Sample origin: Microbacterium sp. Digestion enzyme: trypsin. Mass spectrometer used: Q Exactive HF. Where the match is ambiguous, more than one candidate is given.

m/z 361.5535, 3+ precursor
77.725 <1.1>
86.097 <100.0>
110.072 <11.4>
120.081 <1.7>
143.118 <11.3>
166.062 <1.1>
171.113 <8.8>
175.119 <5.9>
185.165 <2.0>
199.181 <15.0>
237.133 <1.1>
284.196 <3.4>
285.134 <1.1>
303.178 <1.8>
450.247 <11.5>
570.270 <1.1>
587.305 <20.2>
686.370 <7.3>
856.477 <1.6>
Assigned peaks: 175.119 y1 +R; 303.178 y2 +Q; 450.247 y3 +F; 587.305 y4 +H; 686.370 y5 +V; 856.477 y7 +GL; 284.196 b3 +LLG; 570.270 y4-NH3; 199.181 a2; 143.118 int. LG-CO; 171.113 int. LG; 237.133 int. VH; 285.134 int. HF; 86.097 immonium L/I; 110.072 immonium H; 120.081 immonium F
Plausible peptides:
  LLGLVHFQR: 99%
Molecular formula: C51H83N15O11 | Calculated monoisotopic mass: 1081.6396 Da | Intensity explained: 98% | Cleavages seen: 7 of 8 | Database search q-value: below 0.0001 | Order not shown by the fragments: none